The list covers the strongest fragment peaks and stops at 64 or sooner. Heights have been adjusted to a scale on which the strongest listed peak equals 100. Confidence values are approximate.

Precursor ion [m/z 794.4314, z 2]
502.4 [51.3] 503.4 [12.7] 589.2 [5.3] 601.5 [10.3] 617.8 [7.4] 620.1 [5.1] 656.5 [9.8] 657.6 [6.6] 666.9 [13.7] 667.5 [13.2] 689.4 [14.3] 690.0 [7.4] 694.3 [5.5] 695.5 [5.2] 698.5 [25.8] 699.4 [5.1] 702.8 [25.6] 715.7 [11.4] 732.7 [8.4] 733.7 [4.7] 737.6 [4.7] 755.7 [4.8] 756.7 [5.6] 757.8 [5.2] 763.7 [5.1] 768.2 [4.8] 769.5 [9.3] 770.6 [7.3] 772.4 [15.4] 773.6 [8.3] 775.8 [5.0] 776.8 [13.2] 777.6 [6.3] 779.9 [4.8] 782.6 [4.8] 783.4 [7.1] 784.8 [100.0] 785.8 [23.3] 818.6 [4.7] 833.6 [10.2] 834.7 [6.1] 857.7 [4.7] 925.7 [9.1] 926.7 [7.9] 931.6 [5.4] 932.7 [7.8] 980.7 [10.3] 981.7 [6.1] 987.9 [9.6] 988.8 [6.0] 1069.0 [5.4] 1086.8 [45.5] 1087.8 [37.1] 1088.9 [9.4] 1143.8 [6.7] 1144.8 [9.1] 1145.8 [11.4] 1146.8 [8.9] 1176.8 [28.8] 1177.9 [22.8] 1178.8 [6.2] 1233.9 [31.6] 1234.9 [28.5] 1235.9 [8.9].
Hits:
- AIAVGPVFTMVPGSNK (confidence 0.99)
Modifications: none
Calculated monoisotopic mass: 1586.8490 Da
Precursor error: -0.5 ppm
Protein: Uncharacterized protein (SELMODRAFT_143651, D8R4L6)
Measured neutral mass: 1586.848 Da
Order not shown by the fragments: A1-I2, A3-V4, P6-V7, P12-K16
Peak assignments: 502.4 y5+, 1086.8 b11+, 1087.8 b11+ isotope, 1233.9 y12+, 1176.8 y11+, 1234.9 y12+ isotope, 702.8 y14++, 1177.9 y11+ isotope, 503.4 y5+ isotope, 980.7 y9+, 601.5 y6+, 833.6 y8+, 987.9 b10+, 732.7 y7+, 981.7 y9+ isotope, 834.7 y8+ isotope, 988.8 b10+ isotope, 589.2 y11++, 755.7 b8+, 737.6 b8-H2O+, 733.7 y7+ isotope

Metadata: Sample origin: Selaginella moellendorffii. Digestion was done with trypsin. Source instrument: Orbitrap Fusion Lumos. MS2 resolution: low (0.5 m/z tolerance).